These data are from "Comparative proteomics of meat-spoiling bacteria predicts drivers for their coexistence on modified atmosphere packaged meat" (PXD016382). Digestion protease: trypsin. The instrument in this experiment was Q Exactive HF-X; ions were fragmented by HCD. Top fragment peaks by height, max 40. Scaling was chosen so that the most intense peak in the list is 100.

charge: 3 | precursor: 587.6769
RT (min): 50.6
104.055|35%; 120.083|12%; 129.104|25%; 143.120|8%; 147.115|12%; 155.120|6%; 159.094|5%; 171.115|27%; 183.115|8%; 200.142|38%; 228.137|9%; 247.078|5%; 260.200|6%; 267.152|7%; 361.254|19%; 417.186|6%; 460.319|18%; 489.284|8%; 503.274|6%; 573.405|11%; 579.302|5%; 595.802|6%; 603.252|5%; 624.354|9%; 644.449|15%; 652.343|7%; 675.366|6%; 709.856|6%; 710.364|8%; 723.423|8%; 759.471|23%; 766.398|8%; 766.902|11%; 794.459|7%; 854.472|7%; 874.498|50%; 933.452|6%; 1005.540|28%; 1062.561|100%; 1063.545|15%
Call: KGVNAPGVAIN[-17.0265]LPGITEK
Estimated confidence: 35%
Runners-up: anything else - 65%
Precursor neutral mass: 1760.009 Da
Explained peaks: [(129.104, "y1-H2O"), (147.115, "y1"), (624.354, "b7"), (723.423, "b8"), (794.459, "b9"), (854.472, "y8")]